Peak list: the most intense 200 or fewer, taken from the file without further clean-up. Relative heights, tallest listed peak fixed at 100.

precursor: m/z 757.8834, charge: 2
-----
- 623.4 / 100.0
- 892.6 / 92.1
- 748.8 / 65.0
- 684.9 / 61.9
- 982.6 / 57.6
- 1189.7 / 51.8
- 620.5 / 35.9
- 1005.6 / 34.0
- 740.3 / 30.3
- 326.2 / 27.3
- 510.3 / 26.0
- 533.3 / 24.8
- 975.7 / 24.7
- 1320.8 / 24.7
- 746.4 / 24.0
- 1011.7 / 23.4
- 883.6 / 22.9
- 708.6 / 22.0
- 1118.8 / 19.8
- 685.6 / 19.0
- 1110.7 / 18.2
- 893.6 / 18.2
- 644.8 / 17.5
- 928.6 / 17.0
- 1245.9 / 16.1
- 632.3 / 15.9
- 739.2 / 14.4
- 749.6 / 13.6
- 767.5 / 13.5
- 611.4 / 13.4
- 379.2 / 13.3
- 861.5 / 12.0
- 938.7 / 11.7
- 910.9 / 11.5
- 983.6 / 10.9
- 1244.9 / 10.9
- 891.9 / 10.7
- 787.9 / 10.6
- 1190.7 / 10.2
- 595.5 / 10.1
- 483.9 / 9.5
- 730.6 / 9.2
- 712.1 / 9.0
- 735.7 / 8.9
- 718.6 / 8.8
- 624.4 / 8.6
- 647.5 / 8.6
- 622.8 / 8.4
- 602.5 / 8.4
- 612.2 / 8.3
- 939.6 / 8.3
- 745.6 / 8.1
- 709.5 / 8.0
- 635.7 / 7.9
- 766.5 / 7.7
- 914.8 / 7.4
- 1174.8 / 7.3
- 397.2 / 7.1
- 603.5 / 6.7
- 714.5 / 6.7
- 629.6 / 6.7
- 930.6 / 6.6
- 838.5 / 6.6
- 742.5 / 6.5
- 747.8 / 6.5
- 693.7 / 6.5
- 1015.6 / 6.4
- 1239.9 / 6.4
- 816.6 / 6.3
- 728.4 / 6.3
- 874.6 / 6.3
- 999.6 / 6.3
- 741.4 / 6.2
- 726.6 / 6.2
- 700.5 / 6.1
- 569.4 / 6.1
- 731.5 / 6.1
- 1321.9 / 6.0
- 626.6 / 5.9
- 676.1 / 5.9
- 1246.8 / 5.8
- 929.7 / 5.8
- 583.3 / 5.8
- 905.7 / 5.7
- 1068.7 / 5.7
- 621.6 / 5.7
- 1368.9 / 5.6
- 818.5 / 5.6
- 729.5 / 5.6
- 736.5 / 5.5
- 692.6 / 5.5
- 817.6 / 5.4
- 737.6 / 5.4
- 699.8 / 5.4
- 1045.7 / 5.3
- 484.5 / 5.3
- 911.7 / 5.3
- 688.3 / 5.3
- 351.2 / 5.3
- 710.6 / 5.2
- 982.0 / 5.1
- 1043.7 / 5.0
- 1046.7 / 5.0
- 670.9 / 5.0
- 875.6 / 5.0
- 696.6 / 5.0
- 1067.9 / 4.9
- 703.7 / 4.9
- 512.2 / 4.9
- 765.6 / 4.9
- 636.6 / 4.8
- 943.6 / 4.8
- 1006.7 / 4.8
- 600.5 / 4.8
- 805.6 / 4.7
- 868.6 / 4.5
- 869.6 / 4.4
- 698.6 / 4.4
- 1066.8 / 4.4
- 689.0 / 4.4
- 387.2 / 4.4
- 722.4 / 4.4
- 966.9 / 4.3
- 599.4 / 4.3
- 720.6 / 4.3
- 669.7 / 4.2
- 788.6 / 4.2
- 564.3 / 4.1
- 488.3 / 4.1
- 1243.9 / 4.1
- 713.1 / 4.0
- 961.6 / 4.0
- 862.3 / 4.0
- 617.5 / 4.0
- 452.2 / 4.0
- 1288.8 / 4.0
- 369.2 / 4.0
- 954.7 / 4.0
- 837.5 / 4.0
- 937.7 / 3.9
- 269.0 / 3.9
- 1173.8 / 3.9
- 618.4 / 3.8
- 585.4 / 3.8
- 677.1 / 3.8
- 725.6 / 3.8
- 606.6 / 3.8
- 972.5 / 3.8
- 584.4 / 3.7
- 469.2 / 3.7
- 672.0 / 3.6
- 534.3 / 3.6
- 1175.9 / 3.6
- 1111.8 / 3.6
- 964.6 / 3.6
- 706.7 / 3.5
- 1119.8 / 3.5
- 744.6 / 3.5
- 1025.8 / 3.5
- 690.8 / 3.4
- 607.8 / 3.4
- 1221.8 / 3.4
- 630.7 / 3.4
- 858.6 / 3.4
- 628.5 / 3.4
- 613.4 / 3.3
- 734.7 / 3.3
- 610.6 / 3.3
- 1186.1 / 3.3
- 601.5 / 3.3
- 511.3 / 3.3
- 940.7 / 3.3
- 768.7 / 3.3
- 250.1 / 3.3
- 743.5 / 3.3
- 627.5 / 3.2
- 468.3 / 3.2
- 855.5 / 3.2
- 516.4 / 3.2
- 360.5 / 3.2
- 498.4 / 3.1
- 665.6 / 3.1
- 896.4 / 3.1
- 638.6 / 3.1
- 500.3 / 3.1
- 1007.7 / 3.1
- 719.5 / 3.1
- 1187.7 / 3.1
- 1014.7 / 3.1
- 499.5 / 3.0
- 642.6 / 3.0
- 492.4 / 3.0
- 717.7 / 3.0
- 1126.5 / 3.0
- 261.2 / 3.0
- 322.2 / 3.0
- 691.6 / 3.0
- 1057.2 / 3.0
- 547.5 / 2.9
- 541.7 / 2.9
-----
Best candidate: [Carbamidomethyl]-HMALLPYVKEEQ
Match probability: 0.55
Alternatives: H[Carbamidomethyl]MALLPYVKEEQ (0.35)
Organism: Staphylococcus aureus; Neutral mass: 1513.752 Da
Marked peaks under the best match: 326.2 (b2) | 369.2 (a3) | 379.2 (b3-H2O) | 387.2 (y3-H2O) | 397.2 (b3) | 492.4 (b4-H2O) | 510.3 (b4) | 511.3 (b4 13C) | 533.3 (y4) | 534.3 (y4 13C) | 595.5 (y10++ or a5) | 620.5 (b10++) | 623.4 (b5) | 624.4 (b5 13C) | 632.3 (y5) | 684.9 (b11++) | 748.8 (precursor-H2O++) | 883.6 (b7) | 892.6 (y7) | 893.6 (y7 13C) | 964.6 (b8-H2O) | 982.6 (b8) | 983.6 (b8 13C) | 1005.6 (y8) | 1006.7 (y8 13C) | 1110.7 (b9) | 1111.8 (b9 13C) | 1118.8 (y9) | 1119.8 (y9 13C) | 1189.7 (y10) | 1190.7 (y10 13C) | 1320.8 (y11) | 1321.9 (y11 13C) | 1368.9 (b11)

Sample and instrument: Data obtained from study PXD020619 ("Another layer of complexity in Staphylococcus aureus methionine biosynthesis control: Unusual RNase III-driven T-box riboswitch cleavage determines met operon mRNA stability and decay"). The specimen is from Staphylococcus aureus subsp. aureus str. Newman. Digestion of the proteins employed trypsin. Frag. method: CID. MS2 resolution: low (0.5 m/z tolerance).